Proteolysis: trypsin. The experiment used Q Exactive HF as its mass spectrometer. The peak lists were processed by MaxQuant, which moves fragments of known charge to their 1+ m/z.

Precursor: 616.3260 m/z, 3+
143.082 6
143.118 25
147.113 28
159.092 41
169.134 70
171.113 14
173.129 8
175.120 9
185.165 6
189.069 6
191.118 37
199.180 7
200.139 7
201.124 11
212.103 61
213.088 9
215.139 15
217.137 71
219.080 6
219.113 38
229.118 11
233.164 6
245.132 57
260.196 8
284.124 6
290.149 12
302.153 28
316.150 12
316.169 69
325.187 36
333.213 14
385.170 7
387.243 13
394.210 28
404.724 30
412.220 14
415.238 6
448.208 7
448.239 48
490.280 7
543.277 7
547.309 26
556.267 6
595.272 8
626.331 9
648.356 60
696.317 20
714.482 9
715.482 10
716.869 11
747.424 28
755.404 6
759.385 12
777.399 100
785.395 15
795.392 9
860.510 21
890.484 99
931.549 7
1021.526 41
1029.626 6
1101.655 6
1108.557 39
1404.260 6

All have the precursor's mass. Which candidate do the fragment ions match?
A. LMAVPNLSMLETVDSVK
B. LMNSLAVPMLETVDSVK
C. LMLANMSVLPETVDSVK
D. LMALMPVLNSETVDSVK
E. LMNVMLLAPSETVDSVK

A, which is LMAVPNLSMLETVDSVK.

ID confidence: 99%
Peak labels: 147.113 (y_1); 333.213 (y_3); 448.239 (y_4); 547.309 (y_5); 648.356 (y_6); 777.399 (y_7); 890.484 (y_8); 1021.526 (y_9); 1108.557 (y_10); 716.869 (y_13^2+); 245.132 (b_2); 316.169 (b_3); 415.238 (b_4); 626.331 (b_6); 759.385 (y_7-H2O); 217.137 (a_2); 387.243 (a_4); 143.118 (int(AV-CO)); 171.113 (int(AV)); 173.129 (int(LS-CO)); 201.124 (int(LS)); 212.103 (int(PN)); 219.080 (int(SM)); 302.153 (int(MAV)); 316.150 (int(TVD)); 325.187 (int(PNL)); 412.220 (int(PNLS))